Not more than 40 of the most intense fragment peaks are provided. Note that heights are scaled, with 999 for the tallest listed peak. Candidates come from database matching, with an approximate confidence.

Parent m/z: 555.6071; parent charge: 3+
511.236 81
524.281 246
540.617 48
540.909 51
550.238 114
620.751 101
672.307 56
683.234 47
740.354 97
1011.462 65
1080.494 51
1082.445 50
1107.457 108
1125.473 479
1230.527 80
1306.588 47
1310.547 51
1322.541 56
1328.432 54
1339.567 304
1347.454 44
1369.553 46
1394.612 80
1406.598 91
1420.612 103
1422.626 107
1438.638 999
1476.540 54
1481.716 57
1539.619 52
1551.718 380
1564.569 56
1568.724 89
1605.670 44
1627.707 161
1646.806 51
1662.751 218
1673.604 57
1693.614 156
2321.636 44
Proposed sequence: LLVVDPETDEQLQK with a calcium ion in place of two protons (+37.947 Da) (unlocalised)
Assignment confidence: 40%
Observed mass: 1663.799 Da
Peak annotations: 1125.473: y9 | 620.751: y10^2 | 1339.567: y11 | 1438.638: y12 | 1551.718: y13 | 1107.457: y9-18 | 1322.541: y11-17 | 1420.612: y12-18

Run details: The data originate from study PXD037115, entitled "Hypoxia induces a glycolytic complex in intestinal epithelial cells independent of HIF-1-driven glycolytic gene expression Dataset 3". Species: Homo sapiens. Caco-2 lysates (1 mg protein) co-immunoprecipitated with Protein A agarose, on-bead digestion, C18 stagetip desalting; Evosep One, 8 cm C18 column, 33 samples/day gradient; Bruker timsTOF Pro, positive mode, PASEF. The sample: strain: Caco-2; material: cells. Proteins were digested with trypsin. The software merged each recognised isotope cluster into one peak at charge 1.